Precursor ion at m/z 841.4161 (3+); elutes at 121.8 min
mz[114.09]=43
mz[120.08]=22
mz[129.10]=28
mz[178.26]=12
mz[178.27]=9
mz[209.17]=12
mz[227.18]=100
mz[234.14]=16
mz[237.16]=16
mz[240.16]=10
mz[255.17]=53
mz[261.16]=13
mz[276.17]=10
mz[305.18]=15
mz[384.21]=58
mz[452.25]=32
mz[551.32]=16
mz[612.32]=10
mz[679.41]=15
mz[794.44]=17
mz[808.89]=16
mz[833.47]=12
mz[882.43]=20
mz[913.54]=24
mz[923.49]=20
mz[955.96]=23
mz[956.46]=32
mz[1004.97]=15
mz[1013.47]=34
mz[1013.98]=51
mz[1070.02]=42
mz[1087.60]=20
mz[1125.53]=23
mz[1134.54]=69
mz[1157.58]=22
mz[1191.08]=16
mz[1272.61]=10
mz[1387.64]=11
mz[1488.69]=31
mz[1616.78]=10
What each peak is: y2+ at 234.14, y3+ at 305.18, y4+ at 452.25, y5+ at 551.32, y6+ at 679.41, y7+ at 794.44, y8+ at 923.49, y10+ at 1157.58, y11+ at 1272.61, y12+ at 1387.64, y13+ at 1488.69, y14+ at 1616.78, y14++ at 808.89, y15++ at 882.43, y16++ at 955.96, y17++ at 1013.47, y18++ at 1070.02, y19++ at 1134.54, y20++ at 1191.08, b2+ at 255.17, b3+ at 384.21, b5+ at 612.32, y1-H2O+ at 129.10, y17-NH3++ at 1004.97, y19-H2O++ at 1125.53, b2-H2O+ at 237.16, a1+ at 114.09, a2+ at 227.18, internal FK at 276.17, imm. F at 120.08, y16++ isotope at 956.46, y17++ isotope at 1013.98
Suggested sequence: [Acetyl]-VLEIDFFKTDDSFEDKVFASK
Reliability: likely
Observed mass: 2521.226 Da

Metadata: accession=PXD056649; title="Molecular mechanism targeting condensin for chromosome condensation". This one is from Saccharomyces cerevisiae. Sample details: material: recombinant Sgo1 (350-590) with Ycg1 (6-932, delta 499-555)-Brn1 (384-529); treatment: BS3 crosslinking; extract: gel band, trypsin digest. Proteins were subjected to digestion with trypsin. The measurements were made on Orbitrap Fusion Lumos.